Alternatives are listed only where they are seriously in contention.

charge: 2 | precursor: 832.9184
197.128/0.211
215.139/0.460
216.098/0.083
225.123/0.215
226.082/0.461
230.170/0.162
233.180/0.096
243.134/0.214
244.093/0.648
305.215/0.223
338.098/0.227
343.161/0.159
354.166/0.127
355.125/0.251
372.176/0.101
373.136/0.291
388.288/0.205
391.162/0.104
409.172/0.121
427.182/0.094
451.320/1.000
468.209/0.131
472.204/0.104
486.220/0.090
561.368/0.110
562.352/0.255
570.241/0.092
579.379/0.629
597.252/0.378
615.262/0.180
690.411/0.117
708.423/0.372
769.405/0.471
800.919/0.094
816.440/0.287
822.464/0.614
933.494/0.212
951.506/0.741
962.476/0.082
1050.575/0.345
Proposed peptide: ELENEVENEQK[+304.2071]
Match probability: 99%
Formula: C63[13C]7H114N16[15N]2O28 | Theoretical neutral mass: 1663.8225 Da | Backbone bonds with an ion: 9 of 10 | Neutral mass: 1663.822 Da | Order taken from the database: E1-L2
Peak identities:
m/z 215.139: a2
m/z 216.098: int. EN-CO
m/z 225.123: b2-H2O
m/z 226.082: int. EN-H2O
m/z 243.134: b2
m/z 244.093: int. EN
m/z 305.215: intact tag
m/z 343.161: int. NEV
m/z 354.166: b3-H2O
m/z 355.125: int. ENE-H2O
m/z 372.176: b3
m/z 373.136: int. ENE
m/z 451.320: y1
m/z 468.209: b4-H2O
m/z 472.204: int. ENEV
m/z 486.220: b4
m/z 561.368: y2-H2O
m/z 562.352: y2-NH3
m/z 579.379: y2
m/z 597.252: b5-H2O
m/z 615.262: b5
m/z 690.411: y3-H2O
m/z 708.423: y3
m/z 822.464: y4
m/z 933.494: y5-H2O
m/z 951.506: y5
m/z 1050.575: y6

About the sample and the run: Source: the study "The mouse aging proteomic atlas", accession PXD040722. The sample under study is from Mus musculus. Sample conditions: strain: C57BL/6J; genotype: wild type; mixed in run: ages 6, 15, 24 and 30 months. Protein cleavage by trypsin. The experiment used Orbitrap Fusion Lumos as its mass spectrometer.